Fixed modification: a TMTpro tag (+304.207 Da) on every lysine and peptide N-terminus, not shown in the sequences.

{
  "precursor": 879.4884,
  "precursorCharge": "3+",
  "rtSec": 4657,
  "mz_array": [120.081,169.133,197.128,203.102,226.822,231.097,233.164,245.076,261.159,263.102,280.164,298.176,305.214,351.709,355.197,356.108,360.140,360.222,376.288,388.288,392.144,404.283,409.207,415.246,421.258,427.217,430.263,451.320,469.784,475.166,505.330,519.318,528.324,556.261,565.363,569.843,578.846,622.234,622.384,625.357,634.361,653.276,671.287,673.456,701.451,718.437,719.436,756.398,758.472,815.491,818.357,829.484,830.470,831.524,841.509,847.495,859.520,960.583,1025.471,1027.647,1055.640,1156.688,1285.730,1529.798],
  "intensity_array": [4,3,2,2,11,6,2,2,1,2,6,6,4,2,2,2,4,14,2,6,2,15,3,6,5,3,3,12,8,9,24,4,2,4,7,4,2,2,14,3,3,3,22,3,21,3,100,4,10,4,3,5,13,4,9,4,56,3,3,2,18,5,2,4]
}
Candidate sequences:
* VTPVGTPVTEEDFLQPGNK | 0.99
Formula: C106[13C]14H192N24[15N]4O37 | Error: +3.0 ppm | Bond coverage: 15 of 18 | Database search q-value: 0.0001
Peak annotations:
mz,ion
719.436,y4
859.520,b6
505.330,b2
671.287,internal-PVTEED
701.451,b4
1055.640,b8
404.283,b1
360.222,y4++
622.384,y3
830.470,y5-NH3
451.320,y1
758.472,b5
475.166,internal-TEED
841.509,b6-H2O
565.363,y2
298.176,internal-TPV
280.164,internal-TPV-H2O
231.097,internal-TE
1156.688,b9
847.495,y5
831.524,a6
305.214,whole tag
556.261,internal-PVTEE
120.081,imm F
360.140,internal-TEE
1529.798,b12
673.456,a4
960.583,y6
169.133,internal-PV-CO
427.217,internal-PVTE
197.128,internal-PV
233.164,internal-FL-CO
392.144,internal-EDF
351.709,y4-NH3++
1285.730,b10
355.197,internal-TPVG
376.288,a1
1027.647,a8
203.102,internal-TE-CO
245.076,internal-ED
263.102,internal-DF
261.159,internal-FL

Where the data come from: Proteins were subjected to digestion with trypsin. Which instrument? Orbitrap Fusion Lumos.